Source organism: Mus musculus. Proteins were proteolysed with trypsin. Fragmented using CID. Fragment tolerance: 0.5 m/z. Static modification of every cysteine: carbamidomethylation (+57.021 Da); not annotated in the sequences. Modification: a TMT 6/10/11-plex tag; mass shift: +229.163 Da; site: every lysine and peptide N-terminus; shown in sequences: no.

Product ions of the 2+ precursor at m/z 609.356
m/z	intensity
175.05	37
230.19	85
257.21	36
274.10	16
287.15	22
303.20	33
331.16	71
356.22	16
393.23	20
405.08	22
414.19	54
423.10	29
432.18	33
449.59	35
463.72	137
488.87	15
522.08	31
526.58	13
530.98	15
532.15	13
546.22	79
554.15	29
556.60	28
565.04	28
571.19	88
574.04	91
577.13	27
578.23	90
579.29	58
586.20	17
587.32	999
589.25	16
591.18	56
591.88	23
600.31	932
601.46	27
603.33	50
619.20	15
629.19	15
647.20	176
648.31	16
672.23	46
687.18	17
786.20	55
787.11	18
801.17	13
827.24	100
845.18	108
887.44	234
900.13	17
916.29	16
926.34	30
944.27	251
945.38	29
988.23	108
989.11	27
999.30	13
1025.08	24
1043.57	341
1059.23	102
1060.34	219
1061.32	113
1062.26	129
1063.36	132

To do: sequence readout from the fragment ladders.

Precursor m/z 609.356 at 2+ works out to 1216.697 Da neutral mass.

Starting from water plus a proton (19.018), the y series reads from the C-terminus:
y1 175.05: +156.03 = R
y ion 571.19: +396.14 = unidentified residues
y ion 672.23: +101.04 = T
y ion 786.20: +113.97 = N
y ion 887.44: +101.24 = T
Beyond the last y ion, up to the whole peptide (MH+): 330.26 = T with the terminal +229.16

b ions, from the N-terminus, starting at a proton (1.007):
b1 331.16: +330.15 = T with the terminal +229.16
b2 432.18: +101.02 = T
b3 546.22: +114.04 = N
b4 647.20: +100.98 = T
b6 845.18: +197.98 = a gap that could be P + T, or V + V
b7 944.27: +99.09 = V
b8 1043.57: +99.30 = V
Beyond the last b ion, up to the whole peptide (MH+, less water): 156.12 = R

These steps get as far as TTNT[197.98 Da]VVR, leaving the gaps open.

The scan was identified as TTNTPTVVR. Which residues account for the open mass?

197.98 = PT (calculated 198.100)
The whole peptide comes to 1216.698 Da, against 1216.697 measured.

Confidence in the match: very high
Ion assignments:
175.05  y1
303.20  a1
331.16  b1
414.19  b2-H2O
432.18  b2
546.22  b3
554.15  y5-NH3
571.19  y5
600.31  parent-H2O 2+
647.20  b4
648.31  b4 isotope
672.23  y6
786.20  y7
787.11  y7 isotope
827.24  b6-H2O
845.18  b6
887.44  y8
926.34  b7-H2O
944.27  b7
945.38  b7 isotope
1043.57  b8